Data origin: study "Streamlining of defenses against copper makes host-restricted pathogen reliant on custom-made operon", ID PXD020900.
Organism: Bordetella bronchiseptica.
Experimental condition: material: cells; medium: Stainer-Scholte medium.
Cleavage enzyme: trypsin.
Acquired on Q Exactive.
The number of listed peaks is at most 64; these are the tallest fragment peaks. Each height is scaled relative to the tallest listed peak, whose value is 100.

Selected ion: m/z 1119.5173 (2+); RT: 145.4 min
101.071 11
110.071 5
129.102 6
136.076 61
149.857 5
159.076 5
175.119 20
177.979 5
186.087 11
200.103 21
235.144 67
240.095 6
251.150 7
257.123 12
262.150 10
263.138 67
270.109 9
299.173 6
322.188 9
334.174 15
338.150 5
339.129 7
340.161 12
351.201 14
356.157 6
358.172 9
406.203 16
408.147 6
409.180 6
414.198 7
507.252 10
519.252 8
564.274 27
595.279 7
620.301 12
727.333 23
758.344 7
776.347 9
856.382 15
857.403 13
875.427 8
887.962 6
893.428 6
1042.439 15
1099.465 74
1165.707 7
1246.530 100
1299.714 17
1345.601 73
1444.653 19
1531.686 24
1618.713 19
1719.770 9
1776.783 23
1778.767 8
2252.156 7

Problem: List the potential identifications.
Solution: YVAQGTSSVVFGGEEYGTGSSR
Reliability: near certain
Also possible: none

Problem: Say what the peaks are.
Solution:
mz,ion
101.071,immonium Q
136.076,immonium Y
159.076,internal GT
175.119,y(1)
186.087,internal QG
200.103,internal AQ
235.144,a(2)
257.123,internal AQG
262.150,y(2)
263.138,b(2)
334.174,b(3)
358.172,internal AQGT
406.203,y(4)
507.252,y(5)
519.252,b(5)
564.274,y(6)
620.301,b(6)
727.333,y(7)
776.347,b(8)-H2O
856.382,y(8)
875.427,b(9)-H2O
893.428,b(9)
1042.439,y(10)
1099.465,y(11)
1246.530,y(12)
1345.601,y(13)
1444.653,y(14)
1531.686,y(15)
1618.713,y(16)
1719.770,y(17)
1776.783,y(18)

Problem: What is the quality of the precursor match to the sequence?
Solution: Computed m/z 1119.5191, giving -1.6 ppm error.

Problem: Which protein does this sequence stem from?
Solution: Aconitate hydratase (acnA_2, A0ABR4RDX1), residues 765 to 786.

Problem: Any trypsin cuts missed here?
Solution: No missed sites.